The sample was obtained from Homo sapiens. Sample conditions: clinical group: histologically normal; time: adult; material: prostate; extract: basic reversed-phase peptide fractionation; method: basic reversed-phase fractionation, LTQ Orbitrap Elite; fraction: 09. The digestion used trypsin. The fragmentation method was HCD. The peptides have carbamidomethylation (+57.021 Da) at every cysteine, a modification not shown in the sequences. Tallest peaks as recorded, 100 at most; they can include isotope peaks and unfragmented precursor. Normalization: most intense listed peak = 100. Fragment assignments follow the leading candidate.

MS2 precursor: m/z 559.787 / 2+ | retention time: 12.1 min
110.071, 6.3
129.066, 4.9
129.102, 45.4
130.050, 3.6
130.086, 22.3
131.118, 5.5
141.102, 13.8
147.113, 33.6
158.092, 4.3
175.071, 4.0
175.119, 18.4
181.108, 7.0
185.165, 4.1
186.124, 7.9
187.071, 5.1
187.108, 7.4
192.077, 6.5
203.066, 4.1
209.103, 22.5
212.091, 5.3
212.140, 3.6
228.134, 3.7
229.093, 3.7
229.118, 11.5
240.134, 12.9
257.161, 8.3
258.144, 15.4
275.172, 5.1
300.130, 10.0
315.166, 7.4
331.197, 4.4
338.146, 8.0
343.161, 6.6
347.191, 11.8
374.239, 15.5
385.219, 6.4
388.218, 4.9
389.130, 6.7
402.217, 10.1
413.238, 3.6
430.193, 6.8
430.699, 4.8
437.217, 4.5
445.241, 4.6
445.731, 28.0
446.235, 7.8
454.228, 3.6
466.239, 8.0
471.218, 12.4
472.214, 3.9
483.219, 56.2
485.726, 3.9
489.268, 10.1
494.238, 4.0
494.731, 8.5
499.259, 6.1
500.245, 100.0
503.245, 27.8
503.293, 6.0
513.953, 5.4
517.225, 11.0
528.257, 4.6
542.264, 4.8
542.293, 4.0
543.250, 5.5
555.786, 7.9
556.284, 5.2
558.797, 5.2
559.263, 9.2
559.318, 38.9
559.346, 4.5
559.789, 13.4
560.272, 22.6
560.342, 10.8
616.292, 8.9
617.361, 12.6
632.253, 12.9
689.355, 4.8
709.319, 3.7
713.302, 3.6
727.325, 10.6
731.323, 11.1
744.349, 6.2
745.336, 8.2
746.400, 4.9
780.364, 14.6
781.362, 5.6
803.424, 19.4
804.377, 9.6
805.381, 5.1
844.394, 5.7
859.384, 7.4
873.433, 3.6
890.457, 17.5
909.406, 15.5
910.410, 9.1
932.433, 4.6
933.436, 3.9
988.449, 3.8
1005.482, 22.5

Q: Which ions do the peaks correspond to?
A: 129.102 y1-H2O; 130.086 y1-NH3; 147.113 y1; 212.091 b2-NH3; 229.118 b2; 257.161 y2-H2O; 258.144 y2-NH3; 275.172 y2; 315.166 int(GEK); 343.161 int(DVQ); 374.239 y3; 389.130 int(N[+0.9840]SGE); 402.217 y7(2+); 430.193 int(GEKD); 437.217 y8-NH3(2+); 445.731 y8(2+); 446.235 y8(2+) 13C; 489.268 y4; 494.238 y9-H2O(2+); 494.731 y9-NH3(2+); 503.245 y9(2+); 559.789 parent(2+); 617.361 y5; 727.325 b7-H2O; 745.336 b7; 746.400 y6; 803.424 y7; 873.433 y8-NH3; 890.457 y8; 988.449 y9-NH3; 1005.482 y9

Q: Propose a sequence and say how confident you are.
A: LN[+0.9840]SGEKDVQK (prob. 0.99)